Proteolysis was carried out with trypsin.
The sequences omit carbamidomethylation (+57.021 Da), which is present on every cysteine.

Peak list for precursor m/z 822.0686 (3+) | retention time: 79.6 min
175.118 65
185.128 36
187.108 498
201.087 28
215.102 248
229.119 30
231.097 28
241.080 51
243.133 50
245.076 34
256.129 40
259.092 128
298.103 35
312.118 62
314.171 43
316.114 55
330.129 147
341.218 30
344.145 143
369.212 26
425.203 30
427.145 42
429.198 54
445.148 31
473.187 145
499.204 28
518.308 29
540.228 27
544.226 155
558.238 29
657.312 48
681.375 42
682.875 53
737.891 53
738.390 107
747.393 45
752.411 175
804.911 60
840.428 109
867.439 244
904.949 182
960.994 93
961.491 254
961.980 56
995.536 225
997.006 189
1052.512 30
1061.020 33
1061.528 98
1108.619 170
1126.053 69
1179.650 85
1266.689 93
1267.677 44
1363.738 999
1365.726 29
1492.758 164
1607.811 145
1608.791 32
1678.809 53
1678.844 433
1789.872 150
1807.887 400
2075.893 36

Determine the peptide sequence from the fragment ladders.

Precursor m/z 822.0686 at 3+ works out to 2463.184 Da neutral mass.

With water plus a proton (19.018) as the starting point, the y ladder from the C-terminus reads:
y1 175.118: +156.100 = R
y 518.308: +343.190 = unidentified residues
y 681.375: +163.067 = Y
y 752.411: +71.036 = A
y 867.439: +115.028 = D
y 995.536: +128.097 = K
y 1108.619: +113.083 = L/I
y 1179.650: +71.031 = A
y 1266.689: +87.039 = S
y 1363.738: +97.049 = P
y 1607.811: +244.073 = a gap (could be D + E, or M(+15.99) + P, in either order)
y 1678.844: +71.033 = A
y 1807.887: +129.043 = E
The last y ion falls 656.30 short of MH+, which corresponds to unidentified residues

b series | from N-terminus | start H+ (1.007):
b2 215.102: +214.095 = a gap (could be D + V, in either order)
b3 344.145: +129.043 = E
b4 473.187: +129.042 = E
b5 544.226: +71.039 = A
b6 657.312: +113.086 = L/I

Combined: [gap 214.095]EEALEA[gap 244.073]PSALKDAY[gap 343.190]R. These steps give only the mass of each gap. L is written for L/I.

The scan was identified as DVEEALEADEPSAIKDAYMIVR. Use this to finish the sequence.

214.095: DV, 214.095 by calculation
244.073: DE, 244.070 by calculation
343.190: MIV, 343.193 by calculation
Its calculated mass is 2463.184 Da, and the precursor gives 2463.184.

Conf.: 99%
Marked peaks: y1 175.118; y4 518.308; y5 681.375; y6 752.411; y7 867.439; y8 995.536; y9 1108.619; y10 1179.650; y11 1266.689; y12 1363.738; y14 1607.811; y15 1678.844; y16 1807.887; y17 2+ 960.994; y19 2+ 1061.020; b2 215.102; b3 344.145; b4 473.187; b5 544.226; b6 657.312; y13-H2O 2+ 737.891; y13-NH3 2+ 738.390; y16-H2O 1789.872; y19-NH3 2+ 1052.512; a2 187.108; internal AL 185.128; internal EA 201.087; internal VE 229.119; internal EE-CO 231.097; internal EE-H2O 241.080; internal LE 243.133; internal DE 245.076; internal PSA 256.129; internal EE 259.092; internal EAD-H2O 298.103; internal EEA-H2O 312.118; internal EAL 314.171; internal EAD 316.114; internal EEA 330.129; internal PSAI 369.212; internal VEEA 429.198